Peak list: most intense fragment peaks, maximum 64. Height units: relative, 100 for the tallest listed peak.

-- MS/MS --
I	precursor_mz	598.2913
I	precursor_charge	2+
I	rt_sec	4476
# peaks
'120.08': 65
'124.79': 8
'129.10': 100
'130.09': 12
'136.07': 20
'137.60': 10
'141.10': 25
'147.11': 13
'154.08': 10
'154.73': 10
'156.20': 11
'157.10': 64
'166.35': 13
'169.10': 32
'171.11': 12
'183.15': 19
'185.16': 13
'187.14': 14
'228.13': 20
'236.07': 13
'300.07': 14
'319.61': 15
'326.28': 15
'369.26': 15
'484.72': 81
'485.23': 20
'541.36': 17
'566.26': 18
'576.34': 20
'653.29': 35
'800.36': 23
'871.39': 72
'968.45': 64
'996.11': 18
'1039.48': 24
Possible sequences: {"(+43.01)-IAPAFSSMSNK": "confident, 99%"}
Modifications: carbamylation on the N-terminus
Chemical formula: C51H82N14O17S
Calculated mass: 1194.5703 Da
Intensity explained: 69%
Cleavages seen: 7 of 10
Protein: Thioredoxin-like protein 1 (TXNL1, O43396)
Precursor neutral mass: 1194.568 Da
Residues the ladder does not order: S7-N10
Peak labels:
  120.08 immonium F
  129.10 a1
  130.09 y1-NH3
  141.10 internal AP-CO
  147.11 y1
  157.10 b1
  169.10 internal AP
  228.13 b2
  484.72 y9 2+
  566.26 y5
  653.29 y6
  800.36 y7
  871.39 y8
  968.45 y9
  1039.48 y10

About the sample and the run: The sample derives from Homo sapiens. Conditions of this sample: run type: fraction series; strain: HEK293; material: cells; dose: 1 mg peptide; fraction: 04. The proteins were cleaved with trypsin. Ions fragmented via HCD.